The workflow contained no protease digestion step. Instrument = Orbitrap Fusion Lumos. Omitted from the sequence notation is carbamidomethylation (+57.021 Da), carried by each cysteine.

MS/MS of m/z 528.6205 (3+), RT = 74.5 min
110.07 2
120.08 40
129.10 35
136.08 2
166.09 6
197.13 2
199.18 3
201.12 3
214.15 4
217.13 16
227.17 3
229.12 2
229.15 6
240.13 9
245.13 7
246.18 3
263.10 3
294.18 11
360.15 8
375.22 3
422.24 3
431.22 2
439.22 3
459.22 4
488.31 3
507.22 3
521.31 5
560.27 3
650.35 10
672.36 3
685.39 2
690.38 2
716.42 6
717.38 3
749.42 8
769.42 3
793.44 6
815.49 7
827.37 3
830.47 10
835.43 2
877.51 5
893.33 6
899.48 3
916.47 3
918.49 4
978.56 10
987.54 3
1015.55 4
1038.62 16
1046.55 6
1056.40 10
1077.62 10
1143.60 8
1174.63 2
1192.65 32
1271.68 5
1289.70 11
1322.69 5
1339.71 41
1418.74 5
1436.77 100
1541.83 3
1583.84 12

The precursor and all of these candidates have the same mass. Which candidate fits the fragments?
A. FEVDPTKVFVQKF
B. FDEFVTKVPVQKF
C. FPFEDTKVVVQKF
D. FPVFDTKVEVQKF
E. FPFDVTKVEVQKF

E, which is FPFDVTKVEVQKF. Ion types: b and y; matched: 7 for A, 7 for B, 9 for C, 13 for D and 15 for E.

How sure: firm
Peak assignments: 120.08: immonium F | 166.09: y(1)+ | 201.12: internal VT | 217.13: a(2)+ | 229.12: internal VE | 245.13: b(2)+ | 263.10: internal FD | 294.18: y(2)+ | 360.15: internal PFD | 422.24: y(3)+ | 459.22: internal PFDV | 507.22: b(4)+ | 521.31: y(4)+ | 560.27: internal PFDVT | 650.35: y(5)+ | 749.42: y(6)+ | 835.43: b(7)+ | 877.51: y(7)+ | 978.56: y(8)+ | 1077.62: y(9)+ | 1174.63: y(10)-H2O+ | 1192.65: y(10)+ | 1322.69: y(11)-NH3+ | 1339.71: y(11)+ | 1436.77: y(12)+ | 1583.84: precursor+
Probably mixed in: QLVDIIEKV (2+), giving 246.18: y(2)+ | 375.22: y(3)+ | 488.31: y(4)+ | 716.42: y(6)+ | 815.49: y(7)+